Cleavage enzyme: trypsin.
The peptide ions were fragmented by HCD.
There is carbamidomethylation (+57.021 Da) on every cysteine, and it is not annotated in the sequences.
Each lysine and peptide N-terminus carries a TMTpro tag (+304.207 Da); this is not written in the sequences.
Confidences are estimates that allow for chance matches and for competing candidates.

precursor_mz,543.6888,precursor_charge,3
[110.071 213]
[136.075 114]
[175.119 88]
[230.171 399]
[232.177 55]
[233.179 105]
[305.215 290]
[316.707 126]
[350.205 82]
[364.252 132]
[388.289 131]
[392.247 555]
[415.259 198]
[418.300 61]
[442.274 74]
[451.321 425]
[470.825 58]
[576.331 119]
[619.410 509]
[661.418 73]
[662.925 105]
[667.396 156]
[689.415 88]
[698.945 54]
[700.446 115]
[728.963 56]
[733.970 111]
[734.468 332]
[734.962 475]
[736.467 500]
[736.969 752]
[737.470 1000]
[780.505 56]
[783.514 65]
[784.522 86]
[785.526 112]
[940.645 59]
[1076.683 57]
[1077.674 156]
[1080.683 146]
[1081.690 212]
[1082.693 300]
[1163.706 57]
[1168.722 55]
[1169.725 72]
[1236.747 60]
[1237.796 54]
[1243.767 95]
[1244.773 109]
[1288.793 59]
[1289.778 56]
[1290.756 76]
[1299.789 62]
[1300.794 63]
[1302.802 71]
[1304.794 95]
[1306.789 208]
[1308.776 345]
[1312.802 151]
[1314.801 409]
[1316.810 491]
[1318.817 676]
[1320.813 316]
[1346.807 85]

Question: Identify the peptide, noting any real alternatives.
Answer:
1. SPSLGKK, probability 90%

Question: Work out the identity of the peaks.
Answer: 305.215 cleaved tag, 364.252 a1, 392.247 b1, 451.321 y1, 470.825 y3++, 576.331 b3, 619.410 y6++, 661.418 a4, 689.415 b4, 940.645 y3

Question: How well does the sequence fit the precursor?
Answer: theoretical_mz=543.6887; error=+0.2 ppm.

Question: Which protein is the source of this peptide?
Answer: Ribosomal L1 domain-containing protein 1 (RSL1D1, O76021), residues 443 to 449.

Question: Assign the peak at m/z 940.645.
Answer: m/z 940.645, ion y3, the last 3 residues (GKK), charge 1+.